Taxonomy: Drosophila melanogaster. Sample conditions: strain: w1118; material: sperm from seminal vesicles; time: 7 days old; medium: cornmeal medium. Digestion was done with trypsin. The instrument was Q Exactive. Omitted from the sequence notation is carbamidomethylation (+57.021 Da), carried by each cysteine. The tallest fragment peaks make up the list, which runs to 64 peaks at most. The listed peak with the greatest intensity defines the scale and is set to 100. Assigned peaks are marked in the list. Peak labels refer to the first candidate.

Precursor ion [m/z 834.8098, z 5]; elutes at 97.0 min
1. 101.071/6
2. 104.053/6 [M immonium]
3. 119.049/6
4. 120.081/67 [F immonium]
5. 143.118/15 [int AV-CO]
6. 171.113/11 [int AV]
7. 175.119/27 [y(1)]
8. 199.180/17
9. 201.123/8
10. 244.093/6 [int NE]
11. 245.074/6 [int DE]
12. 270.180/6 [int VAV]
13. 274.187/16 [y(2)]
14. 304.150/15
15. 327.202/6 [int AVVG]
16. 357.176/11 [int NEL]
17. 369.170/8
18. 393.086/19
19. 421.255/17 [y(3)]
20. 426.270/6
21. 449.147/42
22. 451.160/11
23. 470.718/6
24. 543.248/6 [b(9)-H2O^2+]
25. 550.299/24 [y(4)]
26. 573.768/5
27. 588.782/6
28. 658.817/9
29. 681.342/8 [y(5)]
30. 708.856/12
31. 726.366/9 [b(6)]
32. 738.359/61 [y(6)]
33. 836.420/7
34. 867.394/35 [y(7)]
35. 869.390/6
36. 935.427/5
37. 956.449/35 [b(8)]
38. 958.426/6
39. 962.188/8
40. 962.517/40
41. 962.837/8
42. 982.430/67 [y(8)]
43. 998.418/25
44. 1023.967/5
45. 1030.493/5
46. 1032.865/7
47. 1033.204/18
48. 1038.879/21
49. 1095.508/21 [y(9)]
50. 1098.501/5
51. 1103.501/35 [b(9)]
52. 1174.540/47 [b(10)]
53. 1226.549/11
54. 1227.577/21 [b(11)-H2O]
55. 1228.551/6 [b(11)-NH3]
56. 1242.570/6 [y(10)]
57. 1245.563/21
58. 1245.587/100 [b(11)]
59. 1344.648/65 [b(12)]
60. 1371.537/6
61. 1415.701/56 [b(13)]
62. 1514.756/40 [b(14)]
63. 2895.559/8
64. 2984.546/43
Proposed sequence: VFHNIDTEFAAVAVVGVGLEGIGFNELEM(ox)LDEGMEFVR
Chance of being right: 90%
PTMs: oxidation on M29
Formula: C187H285N45O59S2
Theoretical neutral mass: 4169.0126 Da
Matched intensity: 66%
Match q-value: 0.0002
Protein: Cytosol aminopeptidase (S-Lap7, Q500X4)
Position in protein: 90-127
Protein's organism: Drosophila melanogaster